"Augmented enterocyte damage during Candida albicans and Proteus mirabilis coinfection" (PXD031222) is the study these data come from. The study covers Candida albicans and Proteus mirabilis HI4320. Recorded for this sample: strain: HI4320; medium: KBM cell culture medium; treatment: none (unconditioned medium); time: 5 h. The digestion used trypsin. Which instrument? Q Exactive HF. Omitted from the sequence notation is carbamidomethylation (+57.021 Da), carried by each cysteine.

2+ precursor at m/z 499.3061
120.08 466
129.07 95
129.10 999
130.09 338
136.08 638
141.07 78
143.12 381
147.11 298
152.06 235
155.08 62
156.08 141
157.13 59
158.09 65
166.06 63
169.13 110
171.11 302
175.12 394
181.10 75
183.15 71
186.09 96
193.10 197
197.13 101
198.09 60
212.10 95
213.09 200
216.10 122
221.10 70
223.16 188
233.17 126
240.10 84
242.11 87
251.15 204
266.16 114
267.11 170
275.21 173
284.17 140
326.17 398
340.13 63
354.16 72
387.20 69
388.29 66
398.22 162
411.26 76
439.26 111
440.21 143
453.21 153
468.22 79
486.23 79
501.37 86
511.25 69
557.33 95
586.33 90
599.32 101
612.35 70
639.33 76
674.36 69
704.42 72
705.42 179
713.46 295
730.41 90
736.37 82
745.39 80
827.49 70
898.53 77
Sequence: VANPDLIKK (prob. 99%)
Formula: C45H80N12O13
Cleavages seen: 7 of 8
Observed mass: 996.598 Da
Residues the ladder does not order: P4-D5
Fragment ions: y1 = 147.11, y2 = 275.21, y3 = 388.29, y4 = 501.37, y6 = 713.46, y7 = 827.49, y8 = 898.53, b2 = 171.11, y1-18 = 129.10, y1-17 = 130.09, a2 = 143.12, int PDL = 326.17, int PDLI = 439.26, int NPDL = 440.21